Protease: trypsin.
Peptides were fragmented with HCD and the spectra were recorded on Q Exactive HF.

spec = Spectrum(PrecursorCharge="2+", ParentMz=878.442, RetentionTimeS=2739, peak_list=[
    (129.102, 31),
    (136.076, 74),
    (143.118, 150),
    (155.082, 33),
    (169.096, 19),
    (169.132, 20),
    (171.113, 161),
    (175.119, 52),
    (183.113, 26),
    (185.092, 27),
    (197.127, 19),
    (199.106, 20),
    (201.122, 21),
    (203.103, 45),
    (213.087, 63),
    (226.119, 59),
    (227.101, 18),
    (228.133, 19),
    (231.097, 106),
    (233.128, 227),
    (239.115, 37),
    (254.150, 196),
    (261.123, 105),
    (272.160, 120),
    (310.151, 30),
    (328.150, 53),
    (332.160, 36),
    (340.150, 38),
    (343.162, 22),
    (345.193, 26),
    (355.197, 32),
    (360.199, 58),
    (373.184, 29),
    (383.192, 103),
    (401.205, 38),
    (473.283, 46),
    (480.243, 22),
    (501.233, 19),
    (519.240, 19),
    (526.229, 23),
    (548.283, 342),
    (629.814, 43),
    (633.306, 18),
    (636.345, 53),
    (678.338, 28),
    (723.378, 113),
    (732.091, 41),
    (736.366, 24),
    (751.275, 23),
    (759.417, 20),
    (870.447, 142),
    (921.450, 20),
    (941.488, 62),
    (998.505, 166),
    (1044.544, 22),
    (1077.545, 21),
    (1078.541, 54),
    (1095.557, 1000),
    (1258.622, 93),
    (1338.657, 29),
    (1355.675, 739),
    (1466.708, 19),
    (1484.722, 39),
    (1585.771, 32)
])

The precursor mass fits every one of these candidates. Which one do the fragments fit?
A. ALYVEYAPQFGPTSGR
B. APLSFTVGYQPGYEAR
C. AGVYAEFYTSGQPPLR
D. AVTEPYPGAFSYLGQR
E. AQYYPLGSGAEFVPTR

AVTEPYPGAFSYLGQR, option D.

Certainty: confident
Explained peaks: {"y1 +R": 175.119, "y3 +GQ": 360.199, "y4 +L": 473.283, "y5 +Y": 636.345, "y6 +S": 723.378, "y7 +F": 870.447, "y8 +A": 941.488, "y9 +G": 998.505, "y10 +P": 1095.557, "y10²⁺": 548.283, "y11 +Y": 1258.622, "y11²⁺": 629.814, "y12 +P": 1355.675, "y12²⁺": 678.338, "y13 +E": 1484.722, "y14 +T": 1585.771, "b2 +AV": 171.113, "b3 +T": 272.160, "b4 +E": 401.205, "y10-H2O": 1077.545, "y10-NH3": 1078.541, "y12-NH3": 1338.657, "y13-H2O": 1466.708, "b3-H2O": 254.150, "b4-H2O": 383.192, "b5-H2O": 480.243, "a2": 143.118, "internal-PG": 155.082, "internal-VT-H2O": 183.113, "internal-EP-CO": 199.106, "internal-VT": 201.122, "internal-TE-CO": 203.103, "internal-TE-H2O": 213.087, "internal-PGA": 226.119, "internal-EP": 227.101, "internal-TE": 231.097, "internal-PY-CO": 233.128, "internal-PY": 261.123, "internal-TEP": 328.150, "internal-PGAF": 373.184, "internal-PYPGAF": 633.306, "immonium Y": 136.076}